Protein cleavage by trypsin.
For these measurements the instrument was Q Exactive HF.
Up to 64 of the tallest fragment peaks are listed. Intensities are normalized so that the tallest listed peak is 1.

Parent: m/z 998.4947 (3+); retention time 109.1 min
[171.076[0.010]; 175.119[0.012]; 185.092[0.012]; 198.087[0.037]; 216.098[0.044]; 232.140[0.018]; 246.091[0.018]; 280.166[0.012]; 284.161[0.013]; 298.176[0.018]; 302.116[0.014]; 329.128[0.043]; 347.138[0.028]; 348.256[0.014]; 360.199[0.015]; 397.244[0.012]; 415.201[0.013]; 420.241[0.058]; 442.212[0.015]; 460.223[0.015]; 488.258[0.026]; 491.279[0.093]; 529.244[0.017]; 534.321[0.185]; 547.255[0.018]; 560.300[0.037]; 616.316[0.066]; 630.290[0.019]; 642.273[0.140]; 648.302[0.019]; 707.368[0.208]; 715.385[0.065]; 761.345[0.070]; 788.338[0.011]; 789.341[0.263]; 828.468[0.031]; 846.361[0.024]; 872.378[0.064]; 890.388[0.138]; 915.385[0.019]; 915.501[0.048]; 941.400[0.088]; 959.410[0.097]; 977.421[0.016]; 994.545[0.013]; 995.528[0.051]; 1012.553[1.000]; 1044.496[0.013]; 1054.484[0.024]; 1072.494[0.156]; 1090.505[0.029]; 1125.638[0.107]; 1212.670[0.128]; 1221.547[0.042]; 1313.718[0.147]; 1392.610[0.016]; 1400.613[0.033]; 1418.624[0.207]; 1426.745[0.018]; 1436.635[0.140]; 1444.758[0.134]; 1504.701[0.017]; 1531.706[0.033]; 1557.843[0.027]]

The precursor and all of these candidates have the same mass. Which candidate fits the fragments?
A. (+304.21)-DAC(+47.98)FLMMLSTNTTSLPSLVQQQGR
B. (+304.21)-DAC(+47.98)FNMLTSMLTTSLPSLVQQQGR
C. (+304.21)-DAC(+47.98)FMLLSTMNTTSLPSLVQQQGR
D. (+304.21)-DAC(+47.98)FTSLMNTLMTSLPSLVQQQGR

The peptide is (+304.21)-DAC(+47.98)FTSLMNTLMTSLPSLVQQQGR (D). Matched b and y ions stand at 16 for A, 16 for B, 16 for C and 23 for D.

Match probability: 0.90
Matched peaks: y(1) = 175.119 | internal PS = 185.092 | internal NT-H2O = 198.087 | internal NT = 216.098 | y(2) = 232.140 | internal MN = 246.091 | internal SLP-H2O = 280.166 | internal SLP = 298.176 | internal MNT-H2O = 329.128 | internal MNT = 347.138 | y(3) = 360.199 | internal PSLV = 397.244 | b(1) = 420.241 | internal LMNT = 460.223 | y(4) = 488.258 | b(2) = 491.279 | y(5) = 616.316 | b(3) = 642.273 | y(6) = 715.385 | a(4) = 761.345 | b(4) = 789.341 | y(7) = 828.468 | b(5)-H2O = 872.378 | b(5) = 890.388 | y(8) = 915.501 | b(6)-H2O = 959.410 | b(6) = 977.421 | y(9)-H2O = 994.545 | y(9)-NH3 = 995.528 | y(9) = 1012.553 | b(7)-H2O = 1072.494 | b(7) = 1090.505 | y(10) = 1125.638 | y(11) = 1212.670 | b(8) = 1221.547 | y(12) = 1313.718 | b(10)-H2O = 1418.624 | y(13)-H2O = 1426.745 | b(10) = 1436.635 | y(13) = 1444.758 | b(11)-H2O = 1531.706 | y(14) = 1557.843